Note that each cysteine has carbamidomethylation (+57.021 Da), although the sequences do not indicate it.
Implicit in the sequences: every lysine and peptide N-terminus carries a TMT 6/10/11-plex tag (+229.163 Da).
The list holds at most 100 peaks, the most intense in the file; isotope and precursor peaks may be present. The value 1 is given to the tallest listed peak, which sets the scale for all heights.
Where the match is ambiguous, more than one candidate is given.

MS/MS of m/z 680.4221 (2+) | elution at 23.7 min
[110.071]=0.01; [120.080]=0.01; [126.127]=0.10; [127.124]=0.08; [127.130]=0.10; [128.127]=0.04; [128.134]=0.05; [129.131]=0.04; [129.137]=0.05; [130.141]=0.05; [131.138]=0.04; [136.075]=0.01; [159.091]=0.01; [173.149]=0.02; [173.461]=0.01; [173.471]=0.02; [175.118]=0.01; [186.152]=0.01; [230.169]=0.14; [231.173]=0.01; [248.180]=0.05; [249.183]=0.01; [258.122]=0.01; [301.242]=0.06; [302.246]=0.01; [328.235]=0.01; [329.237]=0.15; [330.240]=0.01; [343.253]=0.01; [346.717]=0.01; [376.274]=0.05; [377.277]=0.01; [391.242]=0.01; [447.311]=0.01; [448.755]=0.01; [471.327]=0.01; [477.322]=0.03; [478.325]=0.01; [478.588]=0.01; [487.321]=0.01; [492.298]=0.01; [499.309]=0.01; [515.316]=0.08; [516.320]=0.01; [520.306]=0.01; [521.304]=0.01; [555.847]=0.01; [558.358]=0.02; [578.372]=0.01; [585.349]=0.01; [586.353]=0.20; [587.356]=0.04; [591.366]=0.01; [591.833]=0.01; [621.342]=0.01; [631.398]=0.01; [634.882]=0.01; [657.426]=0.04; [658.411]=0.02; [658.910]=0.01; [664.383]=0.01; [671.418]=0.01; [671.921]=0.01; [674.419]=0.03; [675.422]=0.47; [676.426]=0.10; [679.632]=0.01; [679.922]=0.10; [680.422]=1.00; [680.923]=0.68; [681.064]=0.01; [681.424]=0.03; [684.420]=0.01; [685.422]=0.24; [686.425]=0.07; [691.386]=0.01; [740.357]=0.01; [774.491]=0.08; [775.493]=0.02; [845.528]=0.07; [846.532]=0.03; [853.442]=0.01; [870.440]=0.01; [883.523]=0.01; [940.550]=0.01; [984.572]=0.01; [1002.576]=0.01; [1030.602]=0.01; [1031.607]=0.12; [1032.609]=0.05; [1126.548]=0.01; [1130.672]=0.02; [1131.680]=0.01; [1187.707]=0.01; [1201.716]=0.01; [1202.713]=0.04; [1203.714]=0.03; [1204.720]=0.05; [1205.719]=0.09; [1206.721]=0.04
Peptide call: VWAVPTTK
Chance of being right: 99%
Mods: only the fixed ones | Mass error: -2.3 ppm | Explained intensity: 84% | Backbone bonds with an ion: 7 of 7 | Protein match: UDP-galactopyranose mutase-like protein (CTHT_0002740, G0RZF1) | Residues: 164-171 | Neutral mass: 1358.830 Da | Order not shown by the fragments: none
Ions assigned: y1+ at 376.274; y2+ at 477.322; y3+ at 578.372; y4+ at 675.422; y5+ at 774.491; y6+ at 845.528; y7+ at 1031.607; b1+ at 329.237; b2+ at 515.316; b3+ at 586.353; b4+ at 685.422; b6+ at 883.523; b7+ at 984.572; a1+ at 301.242; a2+ at 487.321; a3+ at 558.358; a4+ at 657.426; p-H2O++ at 671.418; p++ at 680.422; int WA at 258.122; imm W at 159.091; cleaved tag at 230.169; reporter at 126.127; reporter at 127.124; reporter at 127.130; reporter at 128.127; reporter at 128.134; reporter at 129.131; reporter at 129.137; reporter at 130.141; reporter at 131.138; cleaved tag isotope at 231.173; a1+ isotope at 302.246; b1+ isotope at 330.240; y1+ isotope at 377.277; y2+ isotope at 478.325; b2+ isotope at 516.320; b3+ isotope at 587.356; p-H2O++ isotope at 671.921; y4+ isotope at 676.426; p++ isotope at 680.923; p++ 2nd isotope at 681.424; b4+ isotope at 686.425; y5+ isotope at 775.493; y6+ isotope at 846.532; y7+ isotope at 1032.609

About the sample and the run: The sample was taken from Thermochaetoides thermophila. Conditions of this sample: strain: CGMCC 3.17990; material: mycelium; medium: CCM medium; time: 3 days growth; temperature: 30, 50 and 55 °C mixed in one TMT set; fraction: 10. The sample was digested using trypsin. Instrument used: Q Exactive Plus. Fragmentation used: HCD.